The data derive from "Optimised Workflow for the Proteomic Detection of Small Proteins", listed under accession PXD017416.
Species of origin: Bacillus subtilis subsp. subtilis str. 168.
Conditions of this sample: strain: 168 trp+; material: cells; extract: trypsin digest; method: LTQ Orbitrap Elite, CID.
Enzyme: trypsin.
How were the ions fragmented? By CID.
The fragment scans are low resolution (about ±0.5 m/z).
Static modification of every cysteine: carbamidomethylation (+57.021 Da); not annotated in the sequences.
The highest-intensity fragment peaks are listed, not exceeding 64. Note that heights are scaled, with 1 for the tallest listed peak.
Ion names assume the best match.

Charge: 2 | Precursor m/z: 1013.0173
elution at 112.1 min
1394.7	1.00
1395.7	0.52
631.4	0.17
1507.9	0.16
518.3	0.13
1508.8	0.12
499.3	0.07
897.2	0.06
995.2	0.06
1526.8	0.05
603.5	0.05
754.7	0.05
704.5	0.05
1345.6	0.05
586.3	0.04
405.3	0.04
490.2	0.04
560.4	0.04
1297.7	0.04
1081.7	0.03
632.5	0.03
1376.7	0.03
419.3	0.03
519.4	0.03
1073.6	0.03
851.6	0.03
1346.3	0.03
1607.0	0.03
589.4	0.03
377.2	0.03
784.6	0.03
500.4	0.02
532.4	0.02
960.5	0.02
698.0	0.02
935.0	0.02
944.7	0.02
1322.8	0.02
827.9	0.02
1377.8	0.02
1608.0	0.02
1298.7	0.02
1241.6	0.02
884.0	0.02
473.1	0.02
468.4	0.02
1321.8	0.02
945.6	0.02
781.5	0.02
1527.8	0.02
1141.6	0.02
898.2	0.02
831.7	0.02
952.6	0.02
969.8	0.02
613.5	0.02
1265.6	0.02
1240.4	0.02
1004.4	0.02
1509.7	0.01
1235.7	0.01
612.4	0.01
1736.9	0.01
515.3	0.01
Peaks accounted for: [(589.4, "y5"), (704.5, "y6"), (851.6, "y7"), (952.6, "y8"), (1081.7, "y9"), (1297.7, "y11"), (1394.7, "y12"), (698.0, "y12^2"), (1507.9, "y13"), (754.7, "y13^2"), (1607.0, "y14"), (419.3, "b4"), (518.3, "b5"), (631.4, "b6"), (944.7, "b9"), (1073.6, "b10"), (1321.8, "b12"), (1376.7, "y12-H2O"), (613.5, "b6-H2O"), (603.5, "a6"), (519.4, "b5 isotope"), (632.5, "b6 isotope"), (1298.7, "y11 isotope"), (1395.7, "y12 isotope"), (1508.8, "y13 isotope"), (1608.0, "y14 isotope")]
Peptide: LAAYVIPSEETFDTAELR (99%)
Mods: none
Formula: C91H141N21O31
Calculated monoisotopic mass: 2024.0102 Da
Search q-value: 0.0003
Source protein: Dimodular nonribosomal peptide synthase (dhbF, P45745)
Position in protein: 1971-1988
Organism: Bacillus subtilis
Stretches of unproven order: L1-Y4, S8-E9, T14-R18